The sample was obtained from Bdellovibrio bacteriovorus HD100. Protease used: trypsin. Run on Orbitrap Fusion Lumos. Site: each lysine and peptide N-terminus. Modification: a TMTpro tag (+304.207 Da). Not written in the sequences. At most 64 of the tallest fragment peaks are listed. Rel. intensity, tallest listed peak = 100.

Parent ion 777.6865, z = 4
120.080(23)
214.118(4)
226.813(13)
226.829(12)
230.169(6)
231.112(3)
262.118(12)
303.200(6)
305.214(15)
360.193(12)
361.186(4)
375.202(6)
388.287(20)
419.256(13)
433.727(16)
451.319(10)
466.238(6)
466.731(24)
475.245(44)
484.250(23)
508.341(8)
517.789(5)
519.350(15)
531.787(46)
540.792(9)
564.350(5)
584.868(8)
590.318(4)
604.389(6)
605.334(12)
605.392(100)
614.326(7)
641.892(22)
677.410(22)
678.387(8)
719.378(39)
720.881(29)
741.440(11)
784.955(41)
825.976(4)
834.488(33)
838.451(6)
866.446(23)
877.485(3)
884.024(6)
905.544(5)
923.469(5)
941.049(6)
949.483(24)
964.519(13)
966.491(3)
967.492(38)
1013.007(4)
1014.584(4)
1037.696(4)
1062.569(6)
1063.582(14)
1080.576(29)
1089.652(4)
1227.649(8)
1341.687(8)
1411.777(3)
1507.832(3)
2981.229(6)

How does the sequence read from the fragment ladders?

A neutral mass of 3106.717 Da follows from the precursor at m/z 777.6865 with charge 4+.

From a start of water plus a proton (19.018), the y ions read from the C-terminal end:
y1 451.319: +432.301 = K(+304.21)
y2 508.341: +57.022 = G
y3 605.392: +97.051 = P
y4 1037.696: +432.304 = K(+304.21)
Spacing between the final y ion and MH+: 2070.03 = residues left unassigned

b ions read from the N-terminal end; the starting point is a proton (1.007):
b1 419.256: +418.249 = N with the terminal +304.21
b2 605.334: +186.078 = W
b3 719.378: +114.044 = N
b4 866.446: +147.068 = F
b5 967.492: +101.046 = T
b6 1080.576: +113.084 = L/I
b7 1227.649: +147.073 = F
b8 1341.687: +114.038 = N

Between the cleavages of b 1341.687 and y 1037.696, by the precursor mass: 729.35 = residues left unassigned

Combined: NWNFTLFN<gap 729.35>KPGK. These steps give only the mass of each gap. Read L as L or I.

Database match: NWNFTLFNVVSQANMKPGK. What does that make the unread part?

Gap 729.35 -> VVSQANM (729.348)
Total: 3106.721 Da calculated, 3106.717 Da from the precursor.

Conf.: 0.99
What each peak is: 120.080 -> immonium F, 214.118 -> NV internal, 262.118 -> NF internal, 303.200 -> y3²⁺, 305.214 -> whole tag, 361.186 -> FNV internal, 375.202 -> LFN internal, 419.256 -> b1, 451.319 -> y1, 508.341 -> y2, 519.350 -> y4²⁺, 564.350 -> MK internal, 584.868 -> y5²⁺, 605.334 -> b2, 605.392 -> y3, 641.892 -> y6²⁺, 677.410 -> y7²⁺, 678.387 -> NMK internal, 719.378 -> b3, 741.440 -> y8²⁺, 784.955 -> y9²⁺, 825.976 -> y10-NH3²⁺, 834.488 -> y10²⁺, 838.451 -> a4, 866.446 -> b4, 884.024 -> y11²⁺, 941.049 -> y12²⁺, 949.483 -> b5-H2O, 967.492 -> b5, 1014.584 -> y13²⁺, 1037.696 -> y4, 1062.569 -> b6-H2O, 1080.576 -> b6, 1227.649 -> b7, 1341.687 -> b8